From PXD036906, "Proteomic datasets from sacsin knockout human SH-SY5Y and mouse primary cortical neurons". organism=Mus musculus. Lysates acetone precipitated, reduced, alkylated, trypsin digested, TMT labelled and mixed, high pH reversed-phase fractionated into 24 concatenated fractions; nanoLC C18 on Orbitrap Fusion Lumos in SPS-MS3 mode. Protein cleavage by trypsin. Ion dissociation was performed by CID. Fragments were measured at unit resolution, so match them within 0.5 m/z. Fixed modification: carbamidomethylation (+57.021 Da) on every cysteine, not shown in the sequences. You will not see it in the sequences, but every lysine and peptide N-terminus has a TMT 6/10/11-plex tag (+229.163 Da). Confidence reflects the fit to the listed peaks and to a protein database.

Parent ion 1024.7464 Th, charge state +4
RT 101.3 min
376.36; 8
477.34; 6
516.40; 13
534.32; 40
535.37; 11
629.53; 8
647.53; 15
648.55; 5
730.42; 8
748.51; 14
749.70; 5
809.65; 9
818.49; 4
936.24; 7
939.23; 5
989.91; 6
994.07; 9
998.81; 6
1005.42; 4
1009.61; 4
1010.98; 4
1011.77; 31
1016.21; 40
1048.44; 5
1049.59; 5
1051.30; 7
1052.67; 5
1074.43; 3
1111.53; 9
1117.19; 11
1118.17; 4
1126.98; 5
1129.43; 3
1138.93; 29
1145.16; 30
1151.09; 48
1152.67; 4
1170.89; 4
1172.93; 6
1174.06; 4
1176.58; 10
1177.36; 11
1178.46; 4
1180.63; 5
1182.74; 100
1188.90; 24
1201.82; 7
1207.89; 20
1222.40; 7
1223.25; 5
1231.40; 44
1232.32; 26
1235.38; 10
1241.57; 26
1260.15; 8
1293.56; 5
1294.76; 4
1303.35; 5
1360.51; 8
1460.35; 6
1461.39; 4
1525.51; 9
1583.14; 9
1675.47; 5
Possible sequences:
1. SDSSEGFLQLPHQDSQDSSSVGSNSLEDGQTLGTK, 99%
Theoretical neutral mass: 4094.9558 Da
Precursor mass error: +0.2 ppm
Share of listed intensity explained: 33%
Bond coverage: 15 of 34
Measured neutral mass: 4094.956 Da
Peaks accounted for: {"b21 2+": 1231.40, "y3": 534.32, "y4": 647.53, "y5": 748.51, "y3-H2O": 516.40, "y3 iso1": 535.37, "y9": 1177.36, "y20-NH3 2+ or y20-H2O 2+": 1111.53, "b24 2+": 1360.51, "y4-H2O": 629.53, "y1": 376.36, "y5-H2O": 730.42, "b17 2+": 1051.30, "y2": 477.34, "y18 2+": 998.81, "b26 2+": 1460.35, "b9": 1180.63, "b7": 939.23, "b23 2+": 1303.35, "y4 iso1": 648.55, "b10": 1293.56, "y5 iso1": 749.70, "b8": 1052.67, "y8": 1048.44, "y9 iso1": 1178.46, "a9": 1152.67, "y14 2+": 818.49}